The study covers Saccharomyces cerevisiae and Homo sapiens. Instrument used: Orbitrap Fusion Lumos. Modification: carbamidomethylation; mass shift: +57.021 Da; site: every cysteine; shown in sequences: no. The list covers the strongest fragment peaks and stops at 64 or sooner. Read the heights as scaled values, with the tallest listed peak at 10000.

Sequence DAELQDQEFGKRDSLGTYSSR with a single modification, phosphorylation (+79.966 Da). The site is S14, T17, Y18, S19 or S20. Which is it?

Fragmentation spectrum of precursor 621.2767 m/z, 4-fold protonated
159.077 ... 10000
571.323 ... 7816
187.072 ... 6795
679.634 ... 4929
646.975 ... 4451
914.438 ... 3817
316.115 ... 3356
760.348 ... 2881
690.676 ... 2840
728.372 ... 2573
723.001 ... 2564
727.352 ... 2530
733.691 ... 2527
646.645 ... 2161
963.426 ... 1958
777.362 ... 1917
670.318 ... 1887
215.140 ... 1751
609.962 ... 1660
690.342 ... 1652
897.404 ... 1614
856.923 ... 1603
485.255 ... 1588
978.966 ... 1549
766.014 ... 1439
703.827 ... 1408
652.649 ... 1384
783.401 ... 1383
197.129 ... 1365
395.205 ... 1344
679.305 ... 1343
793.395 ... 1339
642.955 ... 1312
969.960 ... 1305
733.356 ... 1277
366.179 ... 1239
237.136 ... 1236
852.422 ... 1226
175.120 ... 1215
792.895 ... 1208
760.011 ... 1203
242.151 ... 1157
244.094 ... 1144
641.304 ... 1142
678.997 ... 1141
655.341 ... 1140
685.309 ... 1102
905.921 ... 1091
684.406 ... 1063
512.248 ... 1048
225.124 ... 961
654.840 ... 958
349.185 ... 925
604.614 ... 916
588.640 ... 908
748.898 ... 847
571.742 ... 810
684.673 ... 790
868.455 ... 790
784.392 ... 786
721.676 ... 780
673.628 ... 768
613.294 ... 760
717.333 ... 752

S14, not T17, is consistent with y5 at 613.294, y6 at 670.318 and y7 at 783.401. The site that agrees with y4 at 512.248, y6 at 670.318 and y7 at 783.401 is S14 and not Y18. The evidence from y4 at 512.248, y6 at 670.318 and y7 at 783.401 fits S14 and not S19. Answer: S14 (DAELQDQEFGKRDS[+79.9663]LGTYSSR).

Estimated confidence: confident, 99%
Annotation: 159.077 -> a2; 187.072 -> b2; 914.438 -> y16-H3PO4²⁺; 316.115 -> b3; 728.372 -> y13-H3PO4²⁺; 723.001 -> y18³⁺; 963.426 -> y16²⁺; 777.362 -> y13²⁺; 670.318 -> y6; 897.404 -> y15-NH3²⁺; 856.923 -> y15-H3PO4²⁺; 766.014 -> y19³⁺; 703.827 -> y12²⁺; 783.401 -> y7; 793.395 -> y14-H3PO4²⁺ 13C; 852.422 -> y8-H3PO4; 175.120 -> y1; 792.895 -> y14-H3PO4²⁺; 242.151 -> int LQ; 244.094 -> int QD; 655.341 -> y12-H3PO4²⁺ 13C; 685.309 -> y17³⁺; 905.921 -> y15²⁺; 512.248 -> y4; 654.840 -> y12-H3PO4²⁺; 349.185 -> y3; 784.392 -> y7 13C; 613.294 -> y5